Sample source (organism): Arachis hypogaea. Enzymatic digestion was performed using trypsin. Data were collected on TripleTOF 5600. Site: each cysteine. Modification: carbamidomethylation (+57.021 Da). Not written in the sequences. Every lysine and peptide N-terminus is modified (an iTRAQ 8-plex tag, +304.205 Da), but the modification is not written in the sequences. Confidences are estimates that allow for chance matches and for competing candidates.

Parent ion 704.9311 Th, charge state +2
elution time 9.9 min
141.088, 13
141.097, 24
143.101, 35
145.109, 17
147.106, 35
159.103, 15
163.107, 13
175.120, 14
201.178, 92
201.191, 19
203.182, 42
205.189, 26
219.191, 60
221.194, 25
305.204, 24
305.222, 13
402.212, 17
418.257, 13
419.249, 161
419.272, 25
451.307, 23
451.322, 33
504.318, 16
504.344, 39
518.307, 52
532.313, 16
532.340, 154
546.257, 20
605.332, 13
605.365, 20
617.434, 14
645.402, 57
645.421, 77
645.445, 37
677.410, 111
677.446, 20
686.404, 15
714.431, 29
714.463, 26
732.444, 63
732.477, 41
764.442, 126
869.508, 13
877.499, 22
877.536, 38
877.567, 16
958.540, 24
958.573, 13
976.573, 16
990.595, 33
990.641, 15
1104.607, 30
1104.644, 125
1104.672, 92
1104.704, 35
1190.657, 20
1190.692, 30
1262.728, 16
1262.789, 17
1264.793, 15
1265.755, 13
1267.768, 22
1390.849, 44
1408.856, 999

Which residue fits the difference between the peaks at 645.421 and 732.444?
Gap 87.023: serine (S), residue mass 87.032.

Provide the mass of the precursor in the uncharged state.
The value is 1407.848 Da, the product of (m/z − 1.00728) and 2.

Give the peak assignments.
| m/z | ion |
|---|---|
| 451.322 | y1+ +K |
| 677.410 | y3+ +PE |
| 764.442 | y4+ +S |
| 877.536 | y5+ +I |
| 990.595 | y6+ +L |
| 419.249 | b1+ +N |
| 532.340 | b2+ +L |
| 645.421 | b3+ +I |
| 732.444 | b4+ +S |
| 958.540 | b6+ +PE |
| 714.431 | b4-H2O+ |
| 504.344 | a2+ |
| 617.434 | a3+ |
| 1408.856 | precursor+ |

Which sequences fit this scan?
1. NLISPEK (confidence 0.99)

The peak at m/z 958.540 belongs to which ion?
m/z 958.540 is b6+: the first 6 residues (NLISPE), charge 1+.

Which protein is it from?
Cysteine synthase (Ahy_B04g072149, A0A444ZMJ6), residues 116 to 122 (other genes whose proteins hold it: 1).

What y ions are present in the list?
y1, y3, y4, y5 and y6.

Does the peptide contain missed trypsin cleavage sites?
There are none.